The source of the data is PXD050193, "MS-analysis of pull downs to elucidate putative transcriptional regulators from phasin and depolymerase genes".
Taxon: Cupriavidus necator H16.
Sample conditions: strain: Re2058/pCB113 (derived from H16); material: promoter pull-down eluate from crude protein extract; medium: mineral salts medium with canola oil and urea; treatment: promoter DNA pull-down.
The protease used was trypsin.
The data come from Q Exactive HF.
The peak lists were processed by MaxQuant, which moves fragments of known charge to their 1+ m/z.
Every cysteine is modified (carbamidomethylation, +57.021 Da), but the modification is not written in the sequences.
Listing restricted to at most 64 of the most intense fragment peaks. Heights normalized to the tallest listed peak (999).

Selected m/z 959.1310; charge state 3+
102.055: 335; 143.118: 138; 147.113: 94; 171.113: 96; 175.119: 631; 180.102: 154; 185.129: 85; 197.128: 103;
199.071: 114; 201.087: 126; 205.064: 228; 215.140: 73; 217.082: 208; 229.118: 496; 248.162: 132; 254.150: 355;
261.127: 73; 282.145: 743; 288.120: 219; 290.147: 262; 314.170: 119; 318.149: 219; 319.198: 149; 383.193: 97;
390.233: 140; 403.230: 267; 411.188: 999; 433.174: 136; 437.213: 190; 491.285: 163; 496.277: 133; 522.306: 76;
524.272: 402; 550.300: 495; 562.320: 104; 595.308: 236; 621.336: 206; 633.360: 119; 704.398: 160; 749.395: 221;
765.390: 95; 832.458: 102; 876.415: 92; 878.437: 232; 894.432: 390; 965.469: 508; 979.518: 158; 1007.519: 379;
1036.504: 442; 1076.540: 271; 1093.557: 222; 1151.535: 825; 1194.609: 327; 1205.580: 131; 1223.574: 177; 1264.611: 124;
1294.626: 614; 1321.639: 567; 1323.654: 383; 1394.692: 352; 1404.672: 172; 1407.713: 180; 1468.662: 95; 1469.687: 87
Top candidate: AVEHINTEISEAIM(ox)GLDASEQAFLDR (near certain, 99%)
Theoretical neutral mass: 2874.3706 Da
Error: +0.2 ppm
Backbone bonds with an ion: 19 of 25
Observed mass: 2874.371 Da
Residues the ladder does not order: A1-V2, E3-H4, N6-T7, S10-A12, A22-F23
Identified fragments: {"1151.535": "y(10)", "282.145": "b(3)-H2O", "175.119": "y(1)", "1294.626": "b(12)", "1321.639": "y(12)", "965.469": "y(8)", "229.118": "internal VE", "550.300": "b(5)", "1036.504": "y(9)", "894.432": "b(8)", "1007.519": "b(9)", "102.055": "imm. E", "1076.540": "b(10)-H2O", "403.230": "y(3)", "290.147": "y(2)", "878.437": "y(7)", "205.064": "internal M(ox)G", "749.395": "y(6)", "288.120": "internal SEA", "318.149": "internal IM(ox)G", "217.082": "internal SE", "621.336": "y(5)", "437.213": "b(4)", "1407.713": "b(13)", "1404.672": "y(13)-CH4SO", "979.518": "a(9)", "143.118": "a(2)", "433.174": "internal M(ox)GLD", "1205.580": "b(11)-H2O", "201.087": "internal EA", "1264.611": "y(11)", "314.170": "internal EAI", "199.071": "internal SE-H2O", "171.113": "b(2)", "1468.662": "y(13)", "765.390": "b(7)", "876.415": "b(8)-H2O", "185.129": "internal AI", "522.306": "a(5)", "261.127": "internal IM(ox)"}